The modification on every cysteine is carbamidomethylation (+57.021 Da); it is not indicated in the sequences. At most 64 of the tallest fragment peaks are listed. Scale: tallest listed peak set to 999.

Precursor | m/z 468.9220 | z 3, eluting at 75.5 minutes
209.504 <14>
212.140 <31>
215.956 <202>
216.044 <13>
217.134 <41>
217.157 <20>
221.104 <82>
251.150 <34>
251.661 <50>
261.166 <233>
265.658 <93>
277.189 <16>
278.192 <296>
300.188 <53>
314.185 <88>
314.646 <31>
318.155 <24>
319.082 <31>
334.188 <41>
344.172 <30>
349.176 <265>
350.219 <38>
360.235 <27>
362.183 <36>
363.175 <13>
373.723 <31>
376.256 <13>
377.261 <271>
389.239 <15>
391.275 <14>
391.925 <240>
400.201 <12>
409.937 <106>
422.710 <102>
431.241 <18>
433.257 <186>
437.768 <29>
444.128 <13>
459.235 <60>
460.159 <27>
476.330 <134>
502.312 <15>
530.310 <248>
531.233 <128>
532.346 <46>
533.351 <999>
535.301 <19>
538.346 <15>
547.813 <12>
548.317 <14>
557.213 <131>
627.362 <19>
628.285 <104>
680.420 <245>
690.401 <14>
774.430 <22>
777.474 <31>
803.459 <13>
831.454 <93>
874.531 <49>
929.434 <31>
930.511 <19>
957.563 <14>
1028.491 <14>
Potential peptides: {"VLHT[+79.9663]PPFGVVPR[+6.0201]": 0.99}
Modifications: phosphorylation on T4 and a heavy SILAC label on R12
Error: +1.4 ppm
Protein: Isoform 3 of BCL11 transcription factor A (BCL11A, Q9H165-3)
Species: Homo sapiens
Measured neutral mass: 1403.744 Da
Order not fixed by the main ion series: V1-H3, P11-R12
Peak labels: {"b4-H3PO4²⁺": 217.134, "internal-LH": 251.150, "y2-NH3": 261.166, "b5-H3PO4²⁺": 265.658, "y2": 278.192, "b6-H3PO4²⁺": 314.185, "b5²⁺": 314.646, "internal-HT[+79.9663]": 319.082, "b3": 350.219, "y3-NH3": 360.235, "b6²⁺": 363.175, "y3": 377.261, "y7²⁺": 389.239, "b4-H3PO4": 433.257, "y8²⁺": 437.768, "y4": 476.330, "b5-H3PO4": 530.310, "b4": 531.233, "y5": 533.351, "y10-H3PO4²⁺": 547.813, "y10-H3PO4²⁺ iso1": 548.317, "b6-H3PO4": 627.362, "b5": 628.285, "y6": 680.420, "b7-H3PO4": 774.430, "y7": 777.474, "b8-H3PO4": 831.454, "y8": 874.531, "b8": 929.434, "b9-H3PO4": 930.511, "y9-H3PO4": 957.563, "b9": 1028.491}

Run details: The biological source of the sample is Homo sapiens. Proteins were cut into peptides with trypsin. Spectra were acquired by HCD fragmentation; the instrument was Q Exactive HF-X.